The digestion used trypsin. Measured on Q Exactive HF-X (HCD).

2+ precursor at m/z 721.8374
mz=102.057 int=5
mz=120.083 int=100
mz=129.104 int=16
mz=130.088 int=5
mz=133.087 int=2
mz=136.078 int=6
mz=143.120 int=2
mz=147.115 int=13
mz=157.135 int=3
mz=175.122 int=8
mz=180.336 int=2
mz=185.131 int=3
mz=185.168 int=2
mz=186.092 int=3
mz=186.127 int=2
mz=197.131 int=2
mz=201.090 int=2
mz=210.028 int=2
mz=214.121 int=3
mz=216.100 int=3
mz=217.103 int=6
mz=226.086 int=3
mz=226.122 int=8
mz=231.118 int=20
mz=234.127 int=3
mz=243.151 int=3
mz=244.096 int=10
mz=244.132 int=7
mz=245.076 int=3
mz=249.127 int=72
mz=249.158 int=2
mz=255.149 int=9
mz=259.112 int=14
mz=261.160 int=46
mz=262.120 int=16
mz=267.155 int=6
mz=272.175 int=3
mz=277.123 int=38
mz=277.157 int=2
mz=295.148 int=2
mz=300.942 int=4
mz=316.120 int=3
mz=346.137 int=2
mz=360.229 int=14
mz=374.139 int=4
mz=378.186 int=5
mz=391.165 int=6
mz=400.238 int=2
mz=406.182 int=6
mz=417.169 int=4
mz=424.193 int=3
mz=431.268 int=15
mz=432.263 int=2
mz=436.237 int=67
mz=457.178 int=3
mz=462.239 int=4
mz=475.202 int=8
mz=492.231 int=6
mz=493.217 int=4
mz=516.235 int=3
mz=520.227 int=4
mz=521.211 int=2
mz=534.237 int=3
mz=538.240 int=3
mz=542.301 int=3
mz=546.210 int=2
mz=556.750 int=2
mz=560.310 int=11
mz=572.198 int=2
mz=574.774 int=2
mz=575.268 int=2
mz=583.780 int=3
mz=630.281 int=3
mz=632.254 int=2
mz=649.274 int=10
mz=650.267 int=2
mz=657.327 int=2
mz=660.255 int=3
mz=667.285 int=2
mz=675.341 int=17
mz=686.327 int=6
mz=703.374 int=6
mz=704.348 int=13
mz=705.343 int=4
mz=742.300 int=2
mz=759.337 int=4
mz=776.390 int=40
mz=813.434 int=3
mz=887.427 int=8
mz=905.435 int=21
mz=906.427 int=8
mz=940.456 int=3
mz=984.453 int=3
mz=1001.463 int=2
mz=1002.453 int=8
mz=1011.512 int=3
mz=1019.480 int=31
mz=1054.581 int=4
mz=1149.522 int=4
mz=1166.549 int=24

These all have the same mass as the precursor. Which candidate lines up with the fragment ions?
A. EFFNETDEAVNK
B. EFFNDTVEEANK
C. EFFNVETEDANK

Candidate A. Matched b and y fragment ions: 15 for A, 9 for B and 9 for C.

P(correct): 0.99
What each peak is: 102.057 [a1], 120.083 [Imm-F], 129.104 [y1-18], 130.088 [y1-17], 147.115 [y1], 186.127 [internal VN-28], 201.090 [internal EA], 214.121 [internal VN], 216.100 [internal NE-28], 226.086 [internal NE-18], 234.127 [internal FN-28], 243.151 [y2-18], 244.096 [internal NE], 244.132 [y2-17], 249.127 [a2], 259.112 [b2-18], 261.160 [y2], 262.120 [internal FN], 267.155 [internal FF-28], 277.123 [b2], 295.148 [internal FF], 316.120 [internal DEA], 360.229 [y3], 391.165 [internal FNE], 406.182 [b3-18], 417.169 [internal TDEA], 424.193 [b3], 431.268 [y4], 520.227 [b4-18], 521.211 [b4-17], 538.240 [b4], 542.301 [y5-18], 560.310 [y5], 574.774 [y10-18^2], 575.268 [y10-17^2], 583.780 [y10^2], 649.274 [b5-18], 657.327 [y6-18], 667.285 [b5], 675.341 [y6], 776.390 [y7], 887.427 [y8-18], 905.435 [y8], 1001.463 [y9-18], 1002.453 [y9-17], 1019.480 [y9], 1149.522 [y10-17], 1166.549 [y10]